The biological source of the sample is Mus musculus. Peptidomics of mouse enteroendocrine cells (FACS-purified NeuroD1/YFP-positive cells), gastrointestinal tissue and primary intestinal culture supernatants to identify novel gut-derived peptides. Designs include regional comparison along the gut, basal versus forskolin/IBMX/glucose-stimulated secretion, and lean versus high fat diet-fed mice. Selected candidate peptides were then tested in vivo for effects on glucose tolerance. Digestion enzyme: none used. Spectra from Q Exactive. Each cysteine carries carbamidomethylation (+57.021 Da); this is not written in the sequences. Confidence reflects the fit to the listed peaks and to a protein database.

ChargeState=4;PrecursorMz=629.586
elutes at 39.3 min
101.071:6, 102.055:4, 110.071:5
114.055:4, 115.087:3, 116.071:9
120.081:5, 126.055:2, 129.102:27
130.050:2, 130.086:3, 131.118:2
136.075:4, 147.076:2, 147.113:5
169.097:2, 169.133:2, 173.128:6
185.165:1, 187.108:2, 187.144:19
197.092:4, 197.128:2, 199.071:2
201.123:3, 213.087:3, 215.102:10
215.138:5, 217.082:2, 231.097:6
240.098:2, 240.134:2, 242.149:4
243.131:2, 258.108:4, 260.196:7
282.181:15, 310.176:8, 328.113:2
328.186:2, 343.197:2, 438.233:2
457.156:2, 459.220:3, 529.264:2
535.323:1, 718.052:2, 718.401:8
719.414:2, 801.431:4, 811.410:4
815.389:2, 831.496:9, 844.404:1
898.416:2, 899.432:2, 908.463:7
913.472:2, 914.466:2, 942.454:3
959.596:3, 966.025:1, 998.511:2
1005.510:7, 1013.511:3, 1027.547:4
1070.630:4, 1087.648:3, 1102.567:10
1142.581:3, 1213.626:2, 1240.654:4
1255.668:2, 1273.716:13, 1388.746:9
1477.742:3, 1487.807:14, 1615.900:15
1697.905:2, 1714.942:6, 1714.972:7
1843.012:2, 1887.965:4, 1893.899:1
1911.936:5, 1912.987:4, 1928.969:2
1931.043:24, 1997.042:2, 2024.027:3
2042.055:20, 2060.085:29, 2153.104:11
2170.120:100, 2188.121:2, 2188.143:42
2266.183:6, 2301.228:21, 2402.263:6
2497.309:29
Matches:
1. (+42.01)-ATLQESEVKVDGEQKLSKNELK, 0.99
Calculated mass: 2514.3177 Da
Matched intensity: 65%
Bonds covered: 15 of 21
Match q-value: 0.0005
Source protein: Lysine--tRNA ligase (Kars1, Q99MN1)
Residues: 2-23
Organism: Mus musculus
Stretches of unproven order: S6-E7, G12-E13, L16-E20
Explained peaks: 101.071 imm(Q) | 102.055 imm(E) | 114.055 b1 | 129.102 y1-H2O | 130.086 y1-NH3 | 147.113 y1 | 173.128 LS-CO internal | 187.108 a2 | 187.144 TL-CO internal | 197.092 b2-H2O | 197.128 TL-H2O internal | 199.071 ES-H2O internal | 201.123 LS internal | 215.102 b2 | 215.138 TL internal | 217.082 ES internal | 240.098 QE-H2O internal | 242.149 LQ internal | 243.131 EL internal | 258.108 QE internal | 260.196 y2 | 310.176 b3-H2O | 328.186 b3 | 343.197 TLQ internal | 438.233 b4-H2O | 459.220 SKNE internal | 535.323 y9-H2O++ | 801.431 y21+++ | 831.496 y7 | 959.596 y8 | 966.025 y17++ | 998.511 b18-NH3++ | 1070.630 y9-NH3 | 1087.648 y9 | 1273.716 y11 | 1388.746 y12 | 1487.807 y13 | 1615.900 y14 | 1714.972 y15 | 1931.043 y17 | 2060.085 y18 | 2170.120 y19-H2O | 2188.143 y19 | 2301.228 y20 | 2402.263 y21